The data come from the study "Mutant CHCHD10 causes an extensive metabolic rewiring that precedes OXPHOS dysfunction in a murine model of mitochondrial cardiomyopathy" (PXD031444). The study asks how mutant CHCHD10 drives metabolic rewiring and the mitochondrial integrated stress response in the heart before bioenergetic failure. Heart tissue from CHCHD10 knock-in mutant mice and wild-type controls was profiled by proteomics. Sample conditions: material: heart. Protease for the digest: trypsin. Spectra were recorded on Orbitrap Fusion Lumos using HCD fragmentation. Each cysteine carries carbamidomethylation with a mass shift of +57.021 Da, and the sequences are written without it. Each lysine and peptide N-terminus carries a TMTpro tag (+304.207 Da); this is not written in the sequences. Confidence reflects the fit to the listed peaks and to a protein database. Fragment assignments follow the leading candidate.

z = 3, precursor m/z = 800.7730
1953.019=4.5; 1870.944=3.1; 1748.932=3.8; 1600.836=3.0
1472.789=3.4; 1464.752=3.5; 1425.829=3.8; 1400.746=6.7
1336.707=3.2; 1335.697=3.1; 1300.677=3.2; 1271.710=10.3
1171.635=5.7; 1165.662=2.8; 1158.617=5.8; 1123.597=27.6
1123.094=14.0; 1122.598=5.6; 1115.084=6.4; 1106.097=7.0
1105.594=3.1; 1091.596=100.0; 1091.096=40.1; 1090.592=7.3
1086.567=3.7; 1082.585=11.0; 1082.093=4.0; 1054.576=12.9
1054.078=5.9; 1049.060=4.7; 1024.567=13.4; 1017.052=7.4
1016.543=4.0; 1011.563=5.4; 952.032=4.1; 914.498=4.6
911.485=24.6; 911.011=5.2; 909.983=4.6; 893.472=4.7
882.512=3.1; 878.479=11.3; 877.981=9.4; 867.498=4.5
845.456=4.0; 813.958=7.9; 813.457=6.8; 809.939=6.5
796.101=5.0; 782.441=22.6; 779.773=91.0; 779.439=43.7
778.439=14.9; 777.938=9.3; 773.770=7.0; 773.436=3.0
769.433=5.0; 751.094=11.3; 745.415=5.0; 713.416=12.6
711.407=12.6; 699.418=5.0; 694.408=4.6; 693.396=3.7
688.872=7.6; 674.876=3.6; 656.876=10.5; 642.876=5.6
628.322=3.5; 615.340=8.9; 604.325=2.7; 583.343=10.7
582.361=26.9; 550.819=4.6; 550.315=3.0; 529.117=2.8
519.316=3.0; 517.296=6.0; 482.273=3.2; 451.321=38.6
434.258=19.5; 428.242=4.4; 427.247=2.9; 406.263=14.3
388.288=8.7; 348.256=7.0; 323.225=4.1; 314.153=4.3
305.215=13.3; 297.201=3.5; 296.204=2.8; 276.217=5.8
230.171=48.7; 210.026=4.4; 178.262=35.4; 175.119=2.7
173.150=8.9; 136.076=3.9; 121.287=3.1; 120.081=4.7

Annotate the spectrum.
451.321 [y1]; 582.361 [y2]; 711.407 [y3]; 782.441 [y4]; 911.485 [y5]; 1024.567 [y6]; 1171.635 [y7]; 1300.677 [y8]; 434.258 [b1]; 550.819 [b4++]; 615.340 [b5++]; 688.872 [b6++]; 745.415 [b7++]; 809.939 [b8++]; 845.456 [b9++]; 909.983 [b10++]; 693.396 [y3-H2O]; 893.472 [y5-H2O]; 517.296 [b2-CH4SO]; 604.325 [b3-CH4SO]; 1425.829 [b7-CH4SO]; 1472.789 [b7-NH3]; 406.263 [a1]; 779.439 [precursor-CH4SO+++]; 120.081 [immonium F]; 305.215 [tag ion]; 779.773 [precursor-CH4SO+++ M+1]

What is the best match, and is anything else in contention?
EM[Oxidation]SKEFIEAEMK, 0.99

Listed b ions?
b1, b4, b5, b6, b7, b8, b9 and b10.

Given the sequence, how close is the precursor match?
+3.1 ppm, based on a calculated m/z of 800.7705.